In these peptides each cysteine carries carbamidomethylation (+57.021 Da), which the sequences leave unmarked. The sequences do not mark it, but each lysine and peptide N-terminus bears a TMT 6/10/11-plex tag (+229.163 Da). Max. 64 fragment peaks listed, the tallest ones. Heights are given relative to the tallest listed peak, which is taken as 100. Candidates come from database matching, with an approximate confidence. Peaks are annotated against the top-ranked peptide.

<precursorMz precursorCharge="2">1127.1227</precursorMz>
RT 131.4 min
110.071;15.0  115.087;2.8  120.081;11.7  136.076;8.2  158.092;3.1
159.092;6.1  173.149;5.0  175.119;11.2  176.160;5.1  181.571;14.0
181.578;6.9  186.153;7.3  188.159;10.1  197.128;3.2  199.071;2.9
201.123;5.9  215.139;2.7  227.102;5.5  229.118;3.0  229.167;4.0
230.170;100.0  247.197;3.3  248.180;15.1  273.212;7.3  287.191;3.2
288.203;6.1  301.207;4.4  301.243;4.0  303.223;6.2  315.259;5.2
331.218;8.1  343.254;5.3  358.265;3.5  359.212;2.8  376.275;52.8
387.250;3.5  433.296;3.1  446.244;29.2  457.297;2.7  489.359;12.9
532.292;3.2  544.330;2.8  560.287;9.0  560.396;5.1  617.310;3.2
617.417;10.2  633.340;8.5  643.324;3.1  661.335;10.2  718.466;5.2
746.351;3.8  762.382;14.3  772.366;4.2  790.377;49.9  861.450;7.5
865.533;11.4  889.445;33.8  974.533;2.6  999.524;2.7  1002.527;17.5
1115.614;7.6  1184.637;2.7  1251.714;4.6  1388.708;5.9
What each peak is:
- imm F, 120.081
- int(LS), 201.123
- int(EV), 229.118
- tag ion, 230.170
- a1, 303.223
- b1, 331.218
- y1-H2O, 358.265
- y1, 376.275
- b2, 446.244
- y2, 489.359
- a3, 532.292
- b3, 560.287
- y3, 560.396
- y4, 617.417
- a4, 633.340
- b4-H2O, 643.324
- b4, 661.335
- y5, 718.466
- a5, 762.382
- b5-H2O, 772.366
- b5, 790.377
- a6, 861.450
- y6, 865.533
- b6, 889.445
- a7, 974.533
- b7, 1002.527
- b8, 1115.614
- b9-H2O, 1184.637
- y10, 1251.714
- b11, 1388.708
Best candidate: TDNTEVLLSADFTGAIK
ID confidence: 99%
Lower-ranked matches: none in contention
Mods: only the fixed ones; Calculated monoisotopic mass: 2252.2306 Da; Error: +0.1 ppm; Bond coverage: 14 of 16; Source protein: WD repeat-containing protein 44 (Wdr44, Q6NVE8); Protein positions: 889-905; Species: Mus musculus; Precursor neutral mass: 2252.231 Da

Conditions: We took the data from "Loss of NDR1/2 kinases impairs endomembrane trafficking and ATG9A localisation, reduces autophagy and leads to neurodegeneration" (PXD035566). In terms of species, the sample is from Mus musculus. The sample: strain: C57BL/6J background; material: hippocampus; time: postnatal day 20; extract: total proteome (phospho-enrichment flow-through), high-pH reversed-phase fraction; tmt mix: 5 control and 5 Ndr1/2 double knockout hippocampi; fraction: high-pH fraction 4. For digestion, trypsin was used. The fragmentation method was HCD, and the measurements were made on Orbitrap Eclipse.